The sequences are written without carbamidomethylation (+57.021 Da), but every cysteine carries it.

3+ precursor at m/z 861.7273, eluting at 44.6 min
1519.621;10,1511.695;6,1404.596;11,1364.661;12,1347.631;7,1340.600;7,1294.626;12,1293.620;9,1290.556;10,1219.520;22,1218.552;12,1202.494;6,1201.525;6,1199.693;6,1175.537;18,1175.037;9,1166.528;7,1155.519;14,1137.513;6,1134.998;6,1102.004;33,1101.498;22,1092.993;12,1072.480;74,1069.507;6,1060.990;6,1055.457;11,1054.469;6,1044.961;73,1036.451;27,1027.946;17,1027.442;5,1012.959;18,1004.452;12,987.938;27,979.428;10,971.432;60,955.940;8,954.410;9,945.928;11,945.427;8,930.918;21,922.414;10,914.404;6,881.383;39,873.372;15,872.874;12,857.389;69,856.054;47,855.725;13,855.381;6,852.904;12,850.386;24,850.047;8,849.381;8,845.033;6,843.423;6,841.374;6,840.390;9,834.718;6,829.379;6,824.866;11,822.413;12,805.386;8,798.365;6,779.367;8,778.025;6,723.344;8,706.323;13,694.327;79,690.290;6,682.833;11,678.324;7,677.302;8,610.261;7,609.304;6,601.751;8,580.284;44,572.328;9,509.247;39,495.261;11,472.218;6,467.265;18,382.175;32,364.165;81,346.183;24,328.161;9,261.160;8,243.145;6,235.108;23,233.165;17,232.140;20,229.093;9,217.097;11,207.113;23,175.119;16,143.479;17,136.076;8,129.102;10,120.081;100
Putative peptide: FSFINNVNKDNAM[Oxidation]TNYNAYNGR (0.99)
Mods: oxidation on M13; Calculated mass: 2582.1608 Da; Precursor mass error: -0.3 ppm; Explained intensity: 87%; Bond coverage: 20 of 21; Measured neutral mass: 2582.160 Da
Peak assignments: 120.081 [imm F], 136.076 [imm Y], 175.119 [y(1)], 207.113 [a(2)], 217.097 [b(2)-H2O], 229.093 [NN internal], 232.140 [y(2)], 233.165 [FI-CO internal], 235.108 [b(2)], 243.145 [NK internal], 261.160 [FI internal], 328.161 [NNV internal], 346.183 [y(3)], 364.165 [b(3)-H2O], 382.175 [b(3)], 467.265 [a(4)], 472.218 [NKDN internal], 495.261 [b(4)], 509.247 [y(4)], 580.284 [y(5)], 601.751 [y(10)-NH3^2], 609.304 [b(5)], 610.261 [y(10)^2], 677.302 [y(6)-NH3], 682.833 [b(12)^2], 694.327 [y(6)], 706.323 [b(6)-NH3], 723.344 [b(6)], 798.365 [b(14)-NH3^2], 805.386 [b(7)-NH3], 822.413 [b(7)], 840.390 [p-CH4SO^3], 849.381 [y(15)-CH4SO^2], 855.381 [b(15)-NH3^2], 855.725 [p-H2O^3], 856.054 [p-NH3^3], 857.389 [y(7)], 872.874 [y(15)-NH3^2], 873.372 [y(15)-NH3^2+i], 881.383 [y(15)^2], 930.918 [y(16)^2], 945.427 [b(16)^2], 945.928 [b(16)^2+i], 954.410 [y(8)-NH3], 955.940 [y(17)-CH4SO^2], 971.432 [y(8)], 979.428 [y(17)-NH3^2], 987.938 [y(17)^2], 1012.959 [y(18)-CH4SO^2], 1036.451 [y(18)-NH3^2], 1044.961 [y(18)^2], 1054.469 [y(9)-H2O], 1055.457 [y(9)-NH3], 1069.507 [y(19)-CH4SO^2], 1072.480 [y(9)], 1092.993 [y(19)-NH3^2], 1101.498 [y(19)^2], 1102.004 [y(19)^2+i], 1155.519 [y(10)-CH4SO], 1166.528 [y(20)-NH3^2], 1175.037 [y(20)^2], 1175.537 [y(20)^2+i], 1202.494 [y(10)-NH3], 1218.552 [y(21)^2], 1219.520 [y(10)], 1290.556 [y(11)], 1293.620 [b(11)], 1294.626 [b(11)+i], 1340.600 [y(12)-CH4SO], 1347.631 [b(12)-NH3], 1364.661 [b(12)], 1404.596 [y(12)], 1511.695 [b(13)], 1519.621 [y(13)]

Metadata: Protease for the digest: trypsin. Instrument for these spectra: Orbitrap Ascend.